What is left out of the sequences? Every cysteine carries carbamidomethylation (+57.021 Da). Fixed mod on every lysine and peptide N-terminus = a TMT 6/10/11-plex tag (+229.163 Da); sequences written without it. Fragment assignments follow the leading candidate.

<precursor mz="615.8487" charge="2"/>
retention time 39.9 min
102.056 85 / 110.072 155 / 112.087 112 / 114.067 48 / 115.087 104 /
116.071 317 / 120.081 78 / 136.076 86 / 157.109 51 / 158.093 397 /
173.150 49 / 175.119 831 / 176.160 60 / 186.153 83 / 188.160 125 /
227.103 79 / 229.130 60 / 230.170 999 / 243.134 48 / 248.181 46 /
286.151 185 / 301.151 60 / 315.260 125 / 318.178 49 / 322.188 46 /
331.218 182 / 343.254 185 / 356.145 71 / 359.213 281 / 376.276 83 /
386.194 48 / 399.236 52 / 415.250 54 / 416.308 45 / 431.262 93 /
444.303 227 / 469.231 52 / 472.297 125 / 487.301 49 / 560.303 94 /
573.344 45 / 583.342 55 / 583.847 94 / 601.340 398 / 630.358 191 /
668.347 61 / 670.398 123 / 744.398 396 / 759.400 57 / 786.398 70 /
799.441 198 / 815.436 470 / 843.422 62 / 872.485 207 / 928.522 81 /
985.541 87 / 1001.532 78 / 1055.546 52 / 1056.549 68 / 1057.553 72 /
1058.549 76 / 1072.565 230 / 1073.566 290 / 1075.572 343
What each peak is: 175.119 y1 +R; 487.301 y5; 630.358 y6 +E(me); 759.400 y7 +E; 872.485 y8 +L; 359.213 b1 +E; 472.297 b2 +L; 601.340 b3 +E; 744.398 b4 +E(me); 815.436 b5 +A; 928.522 b6 +L; 985.541 b7 +G; 157.109 y1-H2O; 158.093 y1-NH3; 229.130 y2-NH3; 286.151 y3-NH3; 399.236 y4-NH3; 331.218 a1; 444.303 a2; 573.344 a3; 243.134 int. LE; 386.194 int. LEE(me); 102.056 E immonium; 112.087 R-NH3 immonium; 230.170 intact tag
Putative peptide: ELEE(me)ALGAR
How sure: fairly high
Modified residues: methylation on E4 | Calculated monoisotopic mass: 1229.6819 Da | Precursor mass error: +0.8 ppm | Bond coverage: 8 of 8 | Protein: Synemin (Synm, Q70IV5) | Position in protein: 119-127 | Taxon: Mus musculus | Neutral mass: 1229.683 Da | Stretches of unproven order: none

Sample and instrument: Sample organism: Mus musculus. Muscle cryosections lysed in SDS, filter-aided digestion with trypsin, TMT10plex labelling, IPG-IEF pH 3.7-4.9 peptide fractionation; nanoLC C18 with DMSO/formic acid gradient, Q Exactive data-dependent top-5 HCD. Protease used: trypsin. Instrument used: Q Exactive. Fragmentation used: HCD.